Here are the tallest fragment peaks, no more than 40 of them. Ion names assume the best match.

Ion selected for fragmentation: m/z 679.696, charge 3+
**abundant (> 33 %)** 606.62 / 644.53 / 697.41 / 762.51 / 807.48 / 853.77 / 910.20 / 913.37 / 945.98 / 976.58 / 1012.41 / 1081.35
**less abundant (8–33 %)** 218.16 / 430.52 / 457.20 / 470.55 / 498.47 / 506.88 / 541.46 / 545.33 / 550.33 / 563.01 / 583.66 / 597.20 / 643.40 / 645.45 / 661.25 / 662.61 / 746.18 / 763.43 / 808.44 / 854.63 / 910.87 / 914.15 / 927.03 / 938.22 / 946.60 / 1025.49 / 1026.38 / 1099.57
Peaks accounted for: y2 +AK 218.16, y4 +VL 430.52, y5 +D 545.33, y6 +V 644.53, y7 +Y 807.48, y9 +SM 1025.49, y10++ +V 563.01, y17++ 927.03, b9 913.37, b9++ 457.20, b10 +V 1012.41, b10++ 506.88, b11 +S 1099.57, b11++ 550.33, b13++ +MY 697.41, b16++ +VDV 853.77, b17++ +L 910.20, b18++ +A 945.98, b11-H2O++ 541.46, y6 iso1 645.45, y7 iso1 808.44, y9 iso1 1026.38
Possible identities:
- ALADMVQALVSMYVDVLAK, probability 99%
PTMs: none
Formula: C91H153N21O27S2
Monoisotopic mass: 2036.0686 Da
Intensity explained: 60%
Bond coverage: 11 of 18
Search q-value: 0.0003
Observed mass: 2036.066 Da
Residues whose order the peaks leave open: A1-L2, A3-L9

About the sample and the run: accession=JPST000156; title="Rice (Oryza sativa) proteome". Source species: Oryza sativa. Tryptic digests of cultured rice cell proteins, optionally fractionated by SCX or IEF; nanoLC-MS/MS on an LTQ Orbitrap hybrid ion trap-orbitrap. Sample conditions: material: undifferentiated cultured cells; extract: tryptic digest. Digestion of the proteins employed trypsin. MS/MS acquired on LTQ Orbitrap. Fragments were measured at unit resolution, so match them within 0.5 m/z.